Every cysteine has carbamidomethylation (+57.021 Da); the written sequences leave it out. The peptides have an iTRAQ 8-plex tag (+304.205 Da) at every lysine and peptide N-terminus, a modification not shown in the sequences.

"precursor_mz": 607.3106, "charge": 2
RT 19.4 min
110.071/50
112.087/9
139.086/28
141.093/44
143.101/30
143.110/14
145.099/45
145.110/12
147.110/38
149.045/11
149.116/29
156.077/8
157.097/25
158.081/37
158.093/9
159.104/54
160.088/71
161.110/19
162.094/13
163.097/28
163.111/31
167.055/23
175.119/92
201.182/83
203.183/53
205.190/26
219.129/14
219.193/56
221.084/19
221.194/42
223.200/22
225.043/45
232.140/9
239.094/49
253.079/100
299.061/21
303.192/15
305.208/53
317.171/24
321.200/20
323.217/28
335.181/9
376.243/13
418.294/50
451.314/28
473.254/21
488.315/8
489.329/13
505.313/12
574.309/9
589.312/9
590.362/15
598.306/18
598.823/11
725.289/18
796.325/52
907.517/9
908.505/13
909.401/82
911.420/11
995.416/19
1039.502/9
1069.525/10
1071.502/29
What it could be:
  LATCSSDR - 85%
  none of these - 15%
Mods: only the fixed ones
Molecular formula: C41[13C]7H84N15[15N]O18S
Calculated mass: 1212.6075 Da
Explained intensity: 14%
Species: Penaeus vannamei
Observed mass: 1212.607 Da
Ions assigned:
112.087 → immonium R-NH3
158.093 → y1-NH3
175.119 → y1
418.294 → b1
489.329 → b2
598.306 → p-H2O 2+
725.289 → y6
796.325 → y7
1039.502 → b7

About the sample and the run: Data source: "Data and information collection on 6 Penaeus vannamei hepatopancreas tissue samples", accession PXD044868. Species of origin: Penaeus vannamei. Experimental condition: material: hepatopancreas; treatment: white spot syndrome virus infection; time: 12 h post infection. Peptides were generated by digestion with trypsin. Which instrument? Q Exactive HF.